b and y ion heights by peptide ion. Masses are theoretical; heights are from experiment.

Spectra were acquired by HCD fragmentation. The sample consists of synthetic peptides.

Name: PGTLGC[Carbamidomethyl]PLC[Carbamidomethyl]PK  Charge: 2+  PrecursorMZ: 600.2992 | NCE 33
147.113;1.00 [y1]|155.081;0.81 [b2]|244.166;0.89 [y2]|256.129;0.66 [b3]|404.196;0.28 [y3]|586.265;0.13 [b6]|614.333;0.62 [y5]|774.364;0.24 [y6]|
831.385;0.79 [y7]|944.469;0.29 [y8]|1045.517;0.17 [y9]|1102.538;0.24 [y10]

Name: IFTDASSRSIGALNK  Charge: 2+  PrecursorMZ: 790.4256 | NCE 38
147.113;0.46 [y1]|261.156;1.00 [y2]|261.160;1.00 [b2]|362.207;0.05 [b3]|374.240;0.11 [y3]|445.277;0.09 [y4]|502.298;0.15 [y5]|552.312;0.08 [y11++]|
660.349;0.13 [y13++]|660.351;0.13 [b13++]|733.884;0.08 [y14++]|878.437;0.11 [b8]|945.548;0.07 [y9]|965.469;0.07 [b9]|1032.580;0.21 [y10]|1078.553;0.05 [b10]|
1103.617;0.30 [y11]|1135.574;0.14 [b11]|1206.611;0.42 [b12]|1218.644;0.22 [y12]|1319.691;0.72 [y13]|1319.695;0.72 [b13]|1433.738;0.10 [b14]|1466.760;0.13 [y14]

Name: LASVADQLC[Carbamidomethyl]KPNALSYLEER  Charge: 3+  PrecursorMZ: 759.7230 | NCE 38
175.119;0.38 [y1]|185.128;0.43 [b2]|272.160;0.26 [b3]|304.162;0.26 [y2]|371.229;0.02 [b4]|433.204;0.07 [y3]|546.288;0.10 [y4]|596.304;0.07 [y10++]|
660.351;0.06 [y11++]|685.352;0.02 [b7]|709.352;0.11 [y5]|740.367;0.03 [y12++]|796.384;0.27 [y6]|860.938;0.02 [y14++]|909.468;0.13 [y7]|918.451;0.01 [y15++]|
953.970;0.05 [y16++]|980.505;0.11 [y8]|1094.548;0.09 [y9]|1191.600;1.00 [y10]|1319.695;0.12 [y11]|1479.726;0.13 [y12]|1592.810;0.02 [y13]

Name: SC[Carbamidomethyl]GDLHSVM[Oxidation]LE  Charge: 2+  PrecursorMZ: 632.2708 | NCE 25
148.060;0.21 [y1]|248.070;0.31 [b2]|261.145;0.56 [y2]|305.091;0.02 [b3]|408.180;0.16 [y3]|420.118;0.05 [b4]|428.685;0.04 [b8++]|502.202;1.00 [b9++]|
507.248;0.01 [y4]|533.202;0.02 [b5]|558.744;0.29 [b10++]|588.755;0.06 [y10++]|594.280;0.01 [y5]|670.261;0.07 [b6]|731.339;0.06 [y6]|757.293;0.05 [b7]|
844.423;0.05 [y7]|856.362;0.25 [b8]|959.450;0.04 [y8]|1003.397;0.89 [b9]|1016.472;0.51 [y9]|1116.481;0.16 [b10]

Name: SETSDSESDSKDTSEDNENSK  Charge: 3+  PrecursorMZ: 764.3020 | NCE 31
217.082;0.60 [b2]|234.145;0.18 [y2]|348.188;0.18 [y3]|591.273;0.21 [y5]|677.292;0.20 [y12++]|706.300;0.38 [y6]|734.805;0.24 [y13++]|778.321;0.41 [y14++]|
835.343;0.26 [y7]|842.843;0.50 [y15++]|886.359;0.61 [y16++]|922.375;0.31 [y8]|943.872;0.92 [y17++]|987.388;1.00 [y18++]|1037.912;0.68 [y19++]|1138.449;0.26 [y10]

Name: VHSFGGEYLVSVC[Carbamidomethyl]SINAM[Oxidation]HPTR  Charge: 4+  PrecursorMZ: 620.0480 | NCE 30
175.119;0.08 [y1]|237.135;0.13 [b2]|373.219;0.41 [y3]|401.518;0.04 [y10+++]|421.701;0.04 [y7++]|434.541;0.03 [y11+++]|439.196;0.14 [b8++]|478.243;0.04 [y8++]|
495.738;0.13 [b9++]|510.278;0.19 [y4]|521.759;0.23 [y9++]|585.278;0.10 [b6]|588.788;0.04 [b11++]|601.774;1.00 [y10++]|651.308;0.28 [y11++]|657.314;0.17 [y5]|
694.824;0.85 [y12++]|714.321;0.46 [b7]|728.351;0.16 [y6]|744.358;0.39 [y13++]|800.900;0.12 [y14++]|842.394;0.34 [y7]|877.384;0.92 [b8]|955.478;0.12 [y8]|
990.468;0.53 [b9]|1042.510;0.18 [y9]|1089.536;0.09 [b10]|1202.541;0.11 [y10]

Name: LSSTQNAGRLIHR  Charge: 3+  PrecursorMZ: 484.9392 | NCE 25
175.119;0.03 [y1]|201.123;0.16 [b2]|288.155;0.01 [b3]|312.178;0.01 [y2]|376.238;0.01 [y6++]|411.756;0.01 [y7++]|425.262;0.01 [y3]|458.236;0.01 [b9++]|
468.778;0.06 [y8++]|532.807;0.11 [y9++]|538.346;0.01 [y4]|583.331;0.15 [y10++]|626.847;1.00 [y11++]|670.363;0.91 [y12++]

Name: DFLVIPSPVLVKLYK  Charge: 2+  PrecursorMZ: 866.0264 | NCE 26
147.113;0.01 [y1]|263.103;0.22 [b2]|310.176;0.02 [y2]|376.187;0.79 [b3]|423.260;0.01 [y3]|475.255;0.87 [b4]|480.318;0.01 [y8++]|523.834;0.01 [y9++]|
551.355;0.04 [y4]|572.360;0.11 [y10++]|588.339;0.15 [b5]|628.902;0.10 [y11++]|650.424;0.02 [y5]|678.437;0.02 [y12++]|685.392;0.01 [b6]|734.979;0.02 [y13++]|
763.508;0.01 [y6]|808.513;0.01 [y14++]|959.629;0.04 [y8]|968.545;0.01 [b9]|1046.661;0.03 [y9]|1143.714;1.00 [y10]|1180.698;0.01 [b11]|1256.798;0.19 [y11]|
1355.866;0.05 [y12]|1421.877;0.01 [b13]|1468.950;0.01 [y13]|1584.940;0.01 [b14]